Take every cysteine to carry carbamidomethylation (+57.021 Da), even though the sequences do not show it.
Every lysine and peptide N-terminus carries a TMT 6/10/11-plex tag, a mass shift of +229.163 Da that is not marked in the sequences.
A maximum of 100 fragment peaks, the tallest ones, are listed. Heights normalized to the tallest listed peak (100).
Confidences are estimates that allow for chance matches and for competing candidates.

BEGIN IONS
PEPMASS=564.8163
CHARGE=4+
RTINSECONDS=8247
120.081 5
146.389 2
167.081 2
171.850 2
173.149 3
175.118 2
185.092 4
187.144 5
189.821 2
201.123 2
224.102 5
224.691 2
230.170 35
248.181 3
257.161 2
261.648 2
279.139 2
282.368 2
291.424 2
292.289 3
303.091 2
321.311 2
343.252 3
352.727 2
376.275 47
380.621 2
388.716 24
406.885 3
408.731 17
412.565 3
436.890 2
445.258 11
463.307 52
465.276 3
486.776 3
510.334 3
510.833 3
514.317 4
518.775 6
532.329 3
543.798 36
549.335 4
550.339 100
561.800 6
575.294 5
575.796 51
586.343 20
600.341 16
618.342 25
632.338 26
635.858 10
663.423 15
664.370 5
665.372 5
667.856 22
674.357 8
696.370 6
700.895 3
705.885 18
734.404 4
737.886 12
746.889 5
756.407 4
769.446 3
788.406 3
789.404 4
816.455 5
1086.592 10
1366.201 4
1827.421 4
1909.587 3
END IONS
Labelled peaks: 376.275 is y1 +K, 463.307 is y2 +S, 550.339 is y3 +S, 663.423 is y4 +L, 388.716 is b4(2+), 445.258 is b5(2+) +L, 518.775 is b6(2+) +M(ox), 575.796 is b7(2+) +N, 632.338 is b8(2+) +I, 667.856 is b9(2+) +A, 696.370 is b10(2+) +G, 746.889 is b11(2+) +T, 532.329 is y3-H2O, 1086.592 is b7-CH4SO, 737.886 is b11-H2O(2+), 788.406 is b12-H2O(2+), 201.123 is int. LS, 120.081 is Imm-F, 230.170 is tag ion
Top hit: FRQDLM(ox)NIAGTTLSSK (99%)
Mods: oxidation on M6
Formula: C92[13C]8H168N24[15N]2O30S
Precursor error: +0.5 ppm
Share of listed intensity explained: 60%
Bond coverage: 12 of 15
Protein: T-complex protein 1 subunit beta (CCT2, P78371)
Position in protein: 155-170
Taxon: Homo sapiens
Order taken from the database: F1-D4

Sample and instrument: This one is from Homo sapiens. The sample: material: lung tissue; clinical group: never-smoker lung adenocarcinoma without EGFR or ALK alteration; extract: tryptic peptides, high-pH reversed-phase fraction, global proteome; fraction: 12. Proteolytic enzyme: trypsin. Setup: Q Exactive, HCD.